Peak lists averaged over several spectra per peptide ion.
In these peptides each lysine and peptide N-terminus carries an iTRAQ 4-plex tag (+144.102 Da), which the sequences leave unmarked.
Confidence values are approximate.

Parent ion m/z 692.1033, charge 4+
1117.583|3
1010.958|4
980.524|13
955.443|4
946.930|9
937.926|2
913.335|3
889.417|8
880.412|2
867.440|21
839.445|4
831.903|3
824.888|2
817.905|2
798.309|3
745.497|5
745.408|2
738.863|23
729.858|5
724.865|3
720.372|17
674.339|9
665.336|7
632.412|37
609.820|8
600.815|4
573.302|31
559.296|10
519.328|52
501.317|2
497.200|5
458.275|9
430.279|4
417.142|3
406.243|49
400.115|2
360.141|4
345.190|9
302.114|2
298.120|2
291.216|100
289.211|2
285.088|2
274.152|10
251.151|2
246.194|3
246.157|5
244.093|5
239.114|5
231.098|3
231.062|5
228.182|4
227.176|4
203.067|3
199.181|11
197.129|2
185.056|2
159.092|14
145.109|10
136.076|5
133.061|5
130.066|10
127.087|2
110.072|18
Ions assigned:
* 291.22 = y1 +K
* 406.24 = y2 +D
* 519.33 = y3 +L
* 632.41 = y4 +L
* 745.50 = y5 +I
* 274.15 = b1 +E
* 345.19 = b2 +A
* 458.28 = b3 +L
* 573.30 = b4 +D
* 720.37 = b5 +F
* 867.44 = b6 +F
* 980.52 = b7 +I
* 1117.58 = b8 +H
* 559.30 = b8²⁺
* 609.82 = b9²⁺ +T
* 674.34 = b10²⁺ +E
* 738.86 = b11²⁺ +E
* 831.90 = b12²⁺ +W
* 889.42 = b13²⁺ +D
* 946.93 = b14²⁺ +D
* 1010.96 = b15²⁺ +Q
* 501.32 = y3-H2O
* 600.82 = b9-H2O²⁺
* 665.34 = b10-H2O²⁺
* 729.86 = b11-H2O²⁺
* 880.41 = b13-H2O²⁺
* 937.93 = b14-H2O²⁺
* 246.16 = a1
* 430.28 = a3
* 839.45 = a6
* 199.18 = internal-IL-CO
* 203.07 = internal-DD-CO
* 227.18 = internal-IL
* 231.06 = internal-DD
* 231.10 = internal-TE
* 239.11 = internal-HT
* 244.09 = internal-DQ
* 251.15 = internal-IH
* 302.11 = internal-WD
* 360.14 = internal-TEE
* 417.14 = internal-WDD
* 497.20 = internal-HTEE
* 110.07 = H immonium
* 159.09 = W immonium
* 145.11 = intact tag
Candidate: EALDFFIHTEEWDDQILLDK (confident, 99%)
Chemical formula: C122[13C]6H189N27[15N]2O39
Monoisotopic mass: 2764.3839 Da
Share of listed intensity explained: 90%
Backbone bonds with an ion: 19 of 19
Protein: Peptidyl-prolyl cis-trans isomerase FKBP35 (FKBP35, Q8I4V8)
Organism: Plasmodium falciparum
Stretches of unproven order: none

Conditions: Sample: Plasmodium falciparum. Which fragmentation method? HCD.